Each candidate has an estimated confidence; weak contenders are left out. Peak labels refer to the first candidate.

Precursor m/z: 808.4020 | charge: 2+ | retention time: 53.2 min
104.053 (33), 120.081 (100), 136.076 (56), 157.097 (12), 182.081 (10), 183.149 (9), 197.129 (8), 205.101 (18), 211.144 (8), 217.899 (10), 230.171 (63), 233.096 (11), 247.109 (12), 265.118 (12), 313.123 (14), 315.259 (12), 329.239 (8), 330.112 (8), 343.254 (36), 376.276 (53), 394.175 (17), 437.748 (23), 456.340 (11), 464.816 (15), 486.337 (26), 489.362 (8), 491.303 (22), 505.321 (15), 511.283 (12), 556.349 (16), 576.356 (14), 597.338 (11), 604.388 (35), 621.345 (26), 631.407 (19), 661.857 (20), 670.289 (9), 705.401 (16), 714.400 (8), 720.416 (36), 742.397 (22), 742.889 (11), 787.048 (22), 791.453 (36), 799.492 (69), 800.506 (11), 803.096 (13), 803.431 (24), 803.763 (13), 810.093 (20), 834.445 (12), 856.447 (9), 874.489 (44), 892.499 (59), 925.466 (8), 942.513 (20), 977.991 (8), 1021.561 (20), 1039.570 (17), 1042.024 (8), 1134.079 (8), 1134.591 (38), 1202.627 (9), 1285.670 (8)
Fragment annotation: 104.053 immonium M, 120.081 immonium F, 136.076 immonium Y, 182.081 y1, 230.171 cleaved tag, 313.123 y2, 329.239 b1, 621.345 b3, 720.416 b4, 791.453 b5, 874.489 b6-H2O, 892.499 b6, 1021.561 b7-H2O, 1039.570 b7, 1202.627 b8, 1285.670 b9-H2O
Likeliest peptide: (+229.16)-VYEVATFYTMY (confident)
Mods: a TMT 6/10/11-plex tag on the N-terminus
Formula: C75[13C]4H111N12[15N]O21S
Explained intensity: 40%
Precursor neutral mass: 1614.789 Da
Cleavage: one end was not made by the enzyme

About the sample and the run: Sample from Rattus norvegicus. The sample: material: adenohypophysis; multiplexed conditions: negative control and GnRH (gonadorelin) treated. Peptides were produced with trypsin as the protease. Instrument = Q Exactive HF; fragmentation = HCD.